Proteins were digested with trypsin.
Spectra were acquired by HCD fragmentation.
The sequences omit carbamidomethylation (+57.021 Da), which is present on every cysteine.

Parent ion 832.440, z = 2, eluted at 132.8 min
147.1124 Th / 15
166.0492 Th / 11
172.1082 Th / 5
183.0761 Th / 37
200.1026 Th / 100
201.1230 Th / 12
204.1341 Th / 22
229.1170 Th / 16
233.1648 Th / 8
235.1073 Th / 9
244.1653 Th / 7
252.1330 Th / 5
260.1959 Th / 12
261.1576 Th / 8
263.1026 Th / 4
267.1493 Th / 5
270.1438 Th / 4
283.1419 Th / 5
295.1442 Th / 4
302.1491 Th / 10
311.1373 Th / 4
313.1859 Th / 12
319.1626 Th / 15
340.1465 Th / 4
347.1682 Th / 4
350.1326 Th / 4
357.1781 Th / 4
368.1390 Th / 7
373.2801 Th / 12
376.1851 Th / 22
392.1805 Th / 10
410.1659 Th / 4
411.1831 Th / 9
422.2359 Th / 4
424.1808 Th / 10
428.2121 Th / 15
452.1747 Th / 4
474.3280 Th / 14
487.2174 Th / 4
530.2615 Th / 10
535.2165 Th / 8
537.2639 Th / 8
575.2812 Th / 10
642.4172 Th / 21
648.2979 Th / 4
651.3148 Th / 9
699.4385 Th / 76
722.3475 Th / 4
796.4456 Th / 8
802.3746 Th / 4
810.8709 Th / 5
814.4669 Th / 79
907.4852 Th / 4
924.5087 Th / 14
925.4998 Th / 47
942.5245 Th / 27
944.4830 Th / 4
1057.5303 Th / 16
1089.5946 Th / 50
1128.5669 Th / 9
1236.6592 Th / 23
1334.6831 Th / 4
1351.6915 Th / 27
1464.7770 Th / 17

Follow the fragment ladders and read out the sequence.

For the precursor at m/z 832.440 in charge state 2+, the neutral mass is 1662.865 Da.

The y ions, taken from the C-terminus, build up from water plus a proton (19.018):
y1 147.1124: +128.0946 = K
y2 260.1959: +113.0835 = L/I
y3 373.2801: +113.0842 = L/I
y4 474.3280: +101.0479 = T
y6 642.4172: +168.0892 = a gap that may be A + P (this step gives no order)
y7 699.4385: +57.0213 = G
y8 814.4669: +115.0284 = a gap consistent with D
y9 942.5245: +128.0576 = Q
y10 1089.5946: +147.0701 = F
y11 1236.6592: +147.0646 = F
y12 1351.6915: +115.0323 = D
y13 1464.7770: +113.0855 = L/I
Difference between MH+ and the last y ion: 199.10 = a gap that may be A + Q (this step gives no order)

The b-ion series, read from the N-terminus, with a start of 1.007 (one proton):
b2 200.1026: +199.0953 = a gap that may be A + Q (this step gives no order)
b3 313.1859: +113.0833 = L/I
b4 428.2121: +115.0262 = D
b5 575.2812: +147.0691 = F
b6 722.3475: +147.0663 = F

The steps fix <199.0953>LDFFQ<115.0284>G<168.0892>TLLK, where a mass stands for residues that they leave open. Each L may be isoleucine.

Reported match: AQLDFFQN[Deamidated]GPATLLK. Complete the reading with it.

AQ weighs 199.096, for the gap of 199.0953.
N[Deamidated] weighs 115.027, for the gap of 115.0284.
PA weighs 168.090, for the gap of 168.0892.
Its calculated mass is 1662.862 Da, and the precursor gives 1662.865.

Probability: 0.99
Interpreted peaks: [(147.1124, "y1"), (172.1082, "a2"), (183.0761, "b2-17"), (200.1026, "b2"), (201.1230, "internal-LD-28"), (229.1170, "internal-LD"), (235.1073, "internal-DF-28"), (252.1330, "internal-PAT-18"), (260.1959, "y2"), (263.1026, "internal-DF"), (267.1493, "internal-FF-28"), (270.1438, "internal-PAT"), (295.1442, "internal-FF"), (313.1859, "b3"), (357.1781, "internal-QLD"), (373.2801, "y3"), (376.1851, "internal-LDF"), (411.1831, "b4-17"), (428.2121, "b4"), (474.3280, "y4"), (575.2812, "b5"), (642.4172, "y6"), (699.4385, "y7"), (722.3475, "b6"), (814.4669, "y8"), (924.5087, "y9-18"), (925.4998, "y9-17"), (942.5245, "y9"), (1089.5946, "y10"), (1236.6592, "y11"), (1351.6915, "y12"), (1464.7770, "y13")]